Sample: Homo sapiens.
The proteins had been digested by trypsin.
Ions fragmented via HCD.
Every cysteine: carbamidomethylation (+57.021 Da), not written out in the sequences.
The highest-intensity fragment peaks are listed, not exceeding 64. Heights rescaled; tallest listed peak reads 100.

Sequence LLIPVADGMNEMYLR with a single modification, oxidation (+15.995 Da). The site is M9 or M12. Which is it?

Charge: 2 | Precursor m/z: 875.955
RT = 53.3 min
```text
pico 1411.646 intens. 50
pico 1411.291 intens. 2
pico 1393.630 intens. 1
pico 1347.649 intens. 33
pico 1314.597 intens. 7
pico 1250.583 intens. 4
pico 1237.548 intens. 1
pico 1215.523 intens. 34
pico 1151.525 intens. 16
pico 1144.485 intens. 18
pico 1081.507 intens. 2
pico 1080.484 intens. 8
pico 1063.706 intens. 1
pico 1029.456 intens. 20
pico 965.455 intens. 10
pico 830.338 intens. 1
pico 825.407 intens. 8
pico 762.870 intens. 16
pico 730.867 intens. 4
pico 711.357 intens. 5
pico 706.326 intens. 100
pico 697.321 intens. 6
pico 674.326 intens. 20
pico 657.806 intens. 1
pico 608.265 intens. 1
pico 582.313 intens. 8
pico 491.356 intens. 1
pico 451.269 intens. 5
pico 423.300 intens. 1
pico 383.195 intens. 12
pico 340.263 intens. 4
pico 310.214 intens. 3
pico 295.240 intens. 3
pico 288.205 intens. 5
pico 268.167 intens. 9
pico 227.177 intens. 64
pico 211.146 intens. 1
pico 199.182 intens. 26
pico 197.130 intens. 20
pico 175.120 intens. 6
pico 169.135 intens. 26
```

Fits M9, not M12: y4 at 582.313, y5 at 711.357 and y6 at 825.407. So it is M9: LLIPVADGM[+15.9949]NEMYLR.

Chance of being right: 0.99
Ion assignments: 169.135 -> int(PV-28); 175.120 -> y1; 197.130 -> int(PV); 199.182 -> a2; 211.146 -> int(IP); 227.177 -> b2; 268.167 -> int(PVA); 288.205 -> y2; 310.214 -> int(IPV); 340.263 -> b3; 383.195 -> int(PVAD); 423.300 -> int(LIPV); 451.269 -> y3; 582.313 -> y4; 608.265 -> y10(2+); 657.806 -> y11(2+); 674.326 -> y12-64(2+); 697.321 -> y12-18(2+); 706.326 -> y12(2+); 711.357 -> y5; 730.867 -> y13-64(2+); 762.870 -> y13(2+); 825.407 -> y6; 965.455 -> y8-64; 1029.456 -> y8; 1080.484 -> y9-64; 1144.485 -> y9; 1151.525 -> y10-64; 1215.523 -> y10; 1314.597 -> y11; 1347.649 -> y12-64; 1393.630 -> y12-18; 1411.646 -> y12